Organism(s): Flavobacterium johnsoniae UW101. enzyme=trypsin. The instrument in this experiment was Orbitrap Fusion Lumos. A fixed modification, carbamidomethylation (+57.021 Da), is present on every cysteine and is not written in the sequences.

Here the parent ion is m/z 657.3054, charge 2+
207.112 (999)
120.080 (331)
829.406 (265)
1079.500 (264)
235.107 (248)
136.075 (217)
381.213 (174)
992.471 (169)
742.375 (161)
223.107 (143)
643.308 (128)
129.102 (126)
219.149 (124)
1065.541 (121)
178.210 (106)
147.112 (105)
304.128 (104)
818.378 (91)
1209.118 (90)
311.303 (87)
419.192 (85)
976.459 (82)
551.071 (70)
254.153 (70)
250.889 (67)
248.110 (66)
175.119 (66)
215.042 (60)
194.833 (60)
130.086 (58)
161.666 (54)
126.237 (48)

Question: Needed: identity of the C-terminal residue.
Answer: The residue is lysine (K).

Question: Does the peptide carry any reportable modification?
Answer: No reportable modification.

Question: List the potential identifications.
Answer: SFSYSVFDSFK, very strong, 99%

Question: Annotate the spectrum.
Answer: 207.11 is a2; 120.08 is F immonium; 829.41 is y7; 1079.50 is y9; 235.11 is b2; 136.08 is Y immonium; 381.21 is y3; 992.47 is y8; 742.38 is y6; 643.31 is y5; 129.10 is y1-H2O; 147.11 is y1; 304.13 is b3-H2O; 130.09 is y1-NH3

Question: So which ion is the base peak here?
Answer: You are looking at a2 at m/z 207.112, which corresponds to the first 2 residues (SF), charge 1+, minus CO.

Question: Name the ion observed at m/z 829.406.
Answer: The signal at m/z 829.406 corresponds to y7, namely the last 7 residues (SVFDSFK), charge 1+.

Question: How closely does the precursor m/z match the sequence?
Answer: The calculated value is m/z 657.3061, and the resulting error is -1.0 ppm.

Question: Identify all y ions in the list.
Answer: y1, y3, y5, y6, y7, y8 and y9.